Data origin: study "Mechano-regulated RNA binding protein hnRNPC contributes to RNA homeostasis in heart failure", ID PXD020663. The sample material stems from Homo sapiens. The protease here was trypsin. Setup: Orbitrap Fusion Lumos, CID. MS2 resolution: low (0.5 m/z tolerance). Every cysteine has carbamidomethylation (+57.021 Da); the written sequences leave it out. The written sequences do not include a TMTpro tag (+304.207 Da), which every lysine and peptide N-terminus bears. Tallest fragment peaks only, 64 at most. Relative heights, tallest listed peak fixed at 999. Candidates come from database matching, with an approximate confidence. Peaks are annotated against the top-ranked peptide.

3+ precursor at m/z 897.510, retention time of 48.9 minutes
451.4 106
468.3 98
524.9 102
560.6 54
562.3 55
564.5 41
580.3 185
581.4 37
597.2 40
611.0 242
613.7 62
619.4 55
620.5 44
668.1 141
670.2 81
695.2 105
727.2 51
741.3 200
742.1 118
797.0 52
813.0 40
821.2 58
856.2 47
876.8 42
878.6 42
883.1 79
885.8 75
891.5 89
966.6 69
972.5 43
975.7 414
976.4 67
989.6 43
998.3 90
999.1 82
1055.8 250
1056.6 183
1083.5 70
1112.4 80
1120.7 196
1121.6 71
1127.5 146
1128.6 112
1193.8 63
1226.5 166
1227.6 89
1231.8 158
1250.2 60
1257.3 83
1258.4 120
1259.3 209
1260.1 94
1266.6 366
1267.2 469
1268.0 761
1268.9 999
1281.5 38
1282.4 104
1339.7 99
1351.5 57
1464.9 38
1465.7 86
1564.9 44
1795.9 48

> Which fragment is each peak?
y1 +K 451.4
y2 +E 580.3
y3 +D 695.2
y4 +K 1127.5
y4^2+ 564.5
y5 +V 1226.5
y5^2+ 613.7
y6 +I 1339.7
y6^2+ 670.2
y9^2+ +ATL 813.0
y12^2+ +HTS 975.7
y14^2+ +TD 1083.5
b1 +Y 468.3
b4 +GTD 741.3
b10 1351.5
b11 +I 1464.9
b13^2+ +VK 998.3
b14^2+ +D 1055.8
b15^2+ +E 1120.7
y2-H2O 562.3
y11-NH3 1795.9
y12-H2O^2+ 966.6
b13-H2O^2+ 989.6
b2 or b7-H2O^2+ 524.9
precursor-H2O^3+ 891.5
y2 isotope 581.4
b4 isotope 742.1
y4 isotope 1128.6
y5 isotope 1227.6

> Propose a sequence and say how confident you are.
YGTDHTSATLIVKDEK (0.99)

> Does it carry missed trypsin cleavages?
It contains 1, located after K13.

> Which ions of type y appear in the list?
y1, y2, y3, y4, y5, y6, y9, y12 and y14.